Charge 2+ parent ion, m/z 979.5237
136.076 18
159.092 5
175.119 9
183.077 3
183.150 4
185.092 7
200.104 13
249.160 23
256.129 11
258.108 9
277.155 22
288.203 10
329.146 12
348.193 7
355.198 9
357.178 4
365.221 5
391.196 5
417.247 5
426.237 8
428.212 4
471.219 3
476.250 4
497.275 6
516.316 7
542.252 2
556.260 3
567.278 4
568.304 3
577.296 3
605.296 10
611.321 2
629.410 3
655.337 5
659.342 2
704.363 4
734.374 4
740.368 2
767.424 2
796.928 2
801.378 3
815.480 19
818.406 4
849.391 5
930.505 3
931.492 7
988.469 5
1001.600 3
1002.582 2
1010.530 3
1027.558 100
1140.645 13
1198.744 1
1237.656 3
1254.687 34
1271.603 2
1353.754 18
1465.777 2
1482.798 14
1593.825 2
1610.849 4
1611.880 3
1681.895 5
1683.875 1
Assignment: YLAQEVNIPDWIVELR (prob. 99%)
Formula: C91H140N22O26
Monoisotopic mass: 1957.0309 Da
Precursor mass error: +1.0 ppm
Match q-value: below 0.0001
From protein: Ribosomal biogenesis protein LAS1L (Las1l, A2BE28)
Location: 125-140
Species: Mus musculus
Ions assigned: 175.119: y(1) | 288.203: y(2) | 417.247: y(3) | 516.316: y(4) | 815.480: y(6) | 930.505: y(7) | 1027.558: y(8) | 1140.645: y(9) | 1254.687: y(10) | 1353.754: y(11) | 1482.798: y(12) | 1610.849: y(13) | 1681.895: y(14) | 277.155: b(2) | 348.193: b(3) | 476.250: b(4) | 605.296: b(5) | 704.363: b(6) | 818.406: b(7) | 931.492: b(8) | 1237.656: y(10)-NH3 | 1465.777: y(12)-NH3 | 1593.825: y(13)-NH3 | 796.928: y(13)-H2O(2+) | 801.378: b(7)-NH3 | 1010.530: b(9)-H2O | 249.160: a(2) | 577.296: a(5) | 200.104: internal-AQ | 258.108: internal-QE | 329.146: internal-AQE | 357.178: internal-QEV | 428.212: internal-AQEV | 471.219: internal-QEVN | 611.321: internal-PDWIV | 740.368: internal-PDWIVE | 136.076: Y immonium | 159.092: W immonium

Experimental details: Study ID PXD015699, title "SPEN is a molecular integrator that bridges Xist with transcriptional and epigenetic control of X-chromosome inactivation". This sample is of Mus musculus origin. Recorded for this sample: material: nuclear extract; extract: GFP-trap immunoprecipitate. The protease used was trypsin. Acquisition: HCD on Q Exactive HF-X.